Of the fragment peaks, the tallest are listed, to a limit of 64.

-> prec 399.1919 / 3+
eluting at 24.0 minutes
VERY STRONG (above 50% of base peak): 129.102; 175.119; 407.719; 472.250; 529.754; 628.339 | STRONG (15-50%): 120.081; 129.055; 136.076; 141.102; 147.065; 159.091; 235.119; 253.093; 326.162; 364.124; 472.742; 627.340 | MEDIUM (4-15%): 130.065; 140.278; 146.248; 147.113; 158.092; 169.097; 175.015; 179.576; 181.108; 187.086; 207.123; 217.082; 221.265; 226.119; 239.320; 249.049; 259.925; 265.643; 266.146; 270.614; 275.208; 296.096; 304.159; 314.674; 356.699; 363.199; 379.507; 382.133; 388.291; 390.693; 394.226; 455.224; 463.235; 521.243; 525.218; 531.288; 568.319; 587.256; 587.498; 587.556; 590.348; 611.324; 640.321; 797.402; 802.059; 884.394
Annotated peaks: y1 +R 175.119 | y2 +E 304.159 | y4 +PA 472.250 | y6 2+ +WR 407.719 | y8 2+ +DE 529.754 | b2 +HD 253.093 | b3 +E 382.133 | y1-NH3 158.092 | y4-NH3 455.224 | y5-NH3 611.324 | y6-NH3 797.402 | y7-H2O 2+ 463.235 | y8-NH3 2+ 521.243 | b3-H2O 364.124 | int. PA-CO 141.102 | int. PA 169.097 | int. DEWR 587.256 | immonium W 159.091
Leading candidate: HDEWRPAER
Reliability: near certain, 99%
Alternatives: nothing close
Modified residues: none | Molecular formula: C51H74N18O16 | Mass error: +0.7 ppm | Cleavages seen: 6 of 8 | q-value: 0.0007 | Precursor neutral mass: 1194.554 Da | Residues whose order the peaks leave open: W4-R5, P6-A7

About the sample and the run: Protein cleavage by trypsin. The peptides were measured on Orbitrap Fusion.